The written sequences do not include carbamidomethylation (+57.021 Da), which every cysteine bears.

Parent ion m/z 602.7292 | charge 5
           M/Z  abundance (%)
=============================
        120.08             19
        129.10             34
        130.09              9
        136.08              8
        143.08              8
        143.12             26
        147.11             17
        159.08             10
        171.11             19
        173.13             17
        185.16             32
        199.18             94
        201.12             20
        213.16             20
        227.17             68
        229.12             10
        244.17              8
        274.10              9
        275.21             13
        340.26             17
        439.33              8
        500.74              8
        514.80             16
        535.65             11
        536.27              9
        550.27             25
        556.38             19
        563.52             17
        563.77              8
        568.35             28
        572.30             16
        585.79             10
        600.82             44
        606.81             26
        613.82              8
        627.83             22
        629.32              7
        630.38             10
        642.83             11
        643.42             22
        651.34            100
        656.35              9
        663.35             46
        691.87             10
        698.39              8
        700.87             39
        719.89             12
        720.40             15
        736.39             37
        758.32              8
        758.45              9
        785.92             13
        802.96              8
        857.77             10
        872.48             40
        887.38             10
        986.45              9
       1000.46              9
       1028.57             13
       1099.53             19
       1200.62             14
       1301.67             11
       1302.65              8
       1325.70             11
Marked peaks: 147.11 = y1, 275.21 = y2, 556.38 = y5, 643.42 = y6, 872.48 = y8, 1028.57 = y10, 514.80 = y10^2+, 572.30 = y11^2+, 1200.62 = y12, 600.82 = y12^2+, 1301.67 = y13, 651.34 = y13^2+, 700.87 = y14^2+, 736.39 = y15^2+, 785.92 = y16^2+, 227.17 = b2, 340.26 = b3, 439.33 = b4, 627.83 = b11^2+, 1325.70 = b12, 663.35 = b12^2+, 719.89 = b13^2+, 129.10 = y1-H2O, 130.09 = y1-NH3, 642.83 = y13-NH3^2+, 691.87 = y14-H2O^2+, 1302.65 = b26-NH3^2+, 199.18 = a2, 143.12 = int(VA-CO), 159.08 = int(TG), 171.11 = int(VA), 173.13 = int(VT-CO), 185.16 = int(IV-CO), 201.12 = int(VT), 213.16 = int(IV), 229.12 = int(VE), 274.10 = int(TGD), 720.40 = b13^2+ isotope
Putative IDs:
  LIIVEGCQRQGAIVAVTGDGVNDSPALKK at M+1 (90%)
PTMs: only the fixed ones; Backbone bonds with an ion: 17 of 28; Measured neutral mass: 3008.610 Da (M+1 peak); Residues the ladder does not order: E5-G11, G20-V21, N22-D23, P25-L27

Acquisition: Material from Homo sapiens was analysed. Experimental condition: material: brain; extract: sarkosyl-insoluble fraction; method: label-free LC-MS/MS, Q Exactive Plus. Digestion of the proteins employed trypsin. How were the ions fragmented? By HCD.